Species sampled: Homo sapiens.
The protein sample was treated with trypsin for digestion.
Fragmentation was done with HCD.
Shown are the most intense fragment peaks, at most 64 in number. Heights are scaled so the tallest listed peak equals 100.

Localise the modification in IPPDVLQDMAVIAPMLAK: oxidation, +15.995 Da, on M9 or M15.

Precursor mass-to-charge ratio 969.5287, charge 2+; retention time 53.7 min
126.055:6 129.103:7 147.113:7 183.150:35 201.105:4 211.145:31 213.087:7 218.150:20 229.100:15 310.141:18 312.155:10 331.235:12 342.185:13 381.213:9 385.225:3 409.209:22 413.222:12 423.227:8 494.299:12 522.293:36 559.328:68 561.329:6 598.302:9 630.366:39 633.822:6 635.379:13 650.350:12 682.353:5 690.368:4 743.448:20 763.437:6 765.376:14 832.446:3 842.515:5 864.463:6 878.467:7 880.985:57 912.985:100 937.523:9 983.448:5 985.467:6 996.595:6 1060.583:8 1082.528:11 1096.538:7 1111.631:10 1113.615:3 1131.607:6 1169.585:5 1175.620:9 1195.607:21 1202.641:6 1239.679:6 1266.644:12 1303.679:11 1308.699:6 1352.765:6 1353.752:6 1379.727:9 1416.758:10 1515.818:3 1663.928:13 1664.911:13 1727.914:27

Assigned site M9: IPPDVLQDM(ox)AVIAPMLAK. Evidence: y5 at 559.328, y6 at 630.366 and b11 at 1195.607. Fits M9. Does not fit M15.

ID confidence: 99%
Fragment assignments: 147.113 (y1); 218.150 (y2); 331.235 (y3); 559.328 (y5); 630.366 (y6); 743.448 (y7); 842.515 (y8); 1060.583 (y10); 1175.620 (y11); 1303.679 (y12); 1416.758 (y13); 1515.818 (y14); 1727.914 (y16); 864.463 (y16^2); 912.985 (y17^2); 211.145 (b2); 423.227 (b4); 522.293 (b5); 635.379 (b6); 763.437 (b7); 878.467 (b8); 1096.538 (b10); 1195.607 (b11); 1308.699 (b12); 1379.727 (b13); 129.103 (y1-H2O); 996.595 (y10-CH4SO); 1239.679 (y12-CH4SO); 1352.765 (y13-CH4SO); 880.985 (y17-CH4SO^2); 1131.607 (b11-CH4SO); 183.150 (a2); 494.299 (a5); 937.523 (precursor-CH4SO^2); 201.105 (internal-PM-CO); 213.087 (internal-PD); 229.100 (internal-PM); 310.141 (internal-PPD); 312.155 (internal-PDV); 342.185 (internal-PML); 409.209 (internal-PPDV); 413.222 (internal-IAPM); 650.350 (internal-PPDVLQ)